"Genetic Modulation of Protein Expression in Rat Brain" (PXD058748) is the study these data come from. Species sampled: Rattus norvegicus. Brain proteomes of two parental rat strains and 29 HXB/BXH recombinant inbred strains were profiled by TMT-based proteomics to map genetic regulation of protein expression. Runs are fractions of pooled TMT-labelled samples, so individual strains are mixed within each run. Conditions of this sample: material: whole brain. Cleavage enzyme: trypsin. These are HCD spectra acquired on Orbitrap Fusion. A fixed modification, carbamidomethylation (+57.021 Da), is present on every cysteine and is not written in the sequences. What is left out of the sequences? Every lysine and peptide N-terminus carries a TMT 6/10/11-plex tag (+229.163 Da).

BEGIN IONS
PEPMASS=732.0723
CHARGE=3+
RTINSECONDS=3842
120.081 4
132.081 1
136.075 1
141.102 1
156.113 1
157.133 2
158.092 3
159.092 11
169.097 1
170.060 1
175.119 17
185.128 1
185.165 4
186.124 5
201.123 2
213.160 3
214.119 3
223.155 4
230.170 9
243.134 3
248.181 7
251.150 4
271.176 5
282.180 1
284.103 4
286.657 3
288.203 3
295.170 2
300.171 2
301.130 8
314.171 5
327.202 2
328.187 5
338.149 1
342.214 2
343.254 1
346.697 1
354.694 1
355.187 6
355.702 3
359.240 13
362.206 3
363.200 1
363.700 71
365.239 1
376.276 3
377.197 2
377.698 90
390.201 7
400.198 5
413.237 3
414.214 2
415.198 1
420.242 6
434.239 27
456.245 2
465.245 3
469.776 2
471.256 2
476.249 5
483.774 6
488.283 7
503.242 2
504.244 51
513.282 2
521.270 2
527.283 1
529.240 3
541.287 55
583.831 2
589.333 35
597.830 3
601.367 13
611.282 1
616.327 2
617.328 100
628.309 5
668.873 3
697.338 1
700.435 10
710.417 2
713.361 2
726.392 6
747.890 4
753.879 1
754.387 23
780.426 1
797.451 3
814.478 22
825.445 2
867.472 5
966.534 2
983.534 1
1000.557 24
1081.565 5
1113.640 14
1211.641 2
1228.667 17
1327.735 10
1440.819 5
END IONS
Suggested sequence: CNLHLVDIWNVIEALR - 99%
Mods: only the fixed ones
Mass error: +0.9 ppm
Explained intensity: 81%
Bond coverage: 15 of 15
From protein: Dystrobrevin, alpha (Dtna, A0A8I6AQU5)
Protein positions: 48-63
Annotated peaks: 157.133: AL-CO internal | 158.092: y1-NH3 | 159.092: immonium W | 175.119: y1 | 185.128: AL internal | 185.165: LV-CO internal | 186.124: NV-CO internal | 213.160: LV internal | 214.119: NV internal | 223.155: LH-CO internal | 230.170: whole tag | 243.134: IE internal | 251.150: LH internal | 271.176: y2-NH3 | 288.203: y2 | 300.171: IW internal | 301.130: WN internal | 314.171: IEA internal | 327.202: NVI internal | 328.187: LVD internal | 342.214: y3-NH3 | 359.240: y3 | 362.206: a1 | 377.698: b4 2+ | 390.201: b1 | 400.198: WNV internal | 413.237: VIEA internal | 414.214: IWN internal | 415.198: DIW internal | 434.239: b5 2+ | 456.245: NVIE internal | 465.245: HLVD internal | 471.256: y4-NH3 | 476.249: a2 | 483.774: b6 2+ | 488.283: y4 | 504.244: b2 | 513.282: IWNV internal | 529.240: DIWN internal | 541.287: b7 2+ | 589.333: a3 | 597.830: b8 2+ | 601.367: y5 | 617.328: b3 | 700.435: y6 | 726.392: parent-NH3 3+ | 747.890: b10 2+ | 754.387: b4 | 797.451: y7-NH3 | 814.478: y7 | 867.472: b5 | 966.534: b6 | 983.534: y8-NH3 | 1000.557: y8 | 1081.565: b7 | 1113.640: y9 | 1211.641: y10-NH3 | 1228.667: y10 | 1327.735: y11 | 1440.819: y12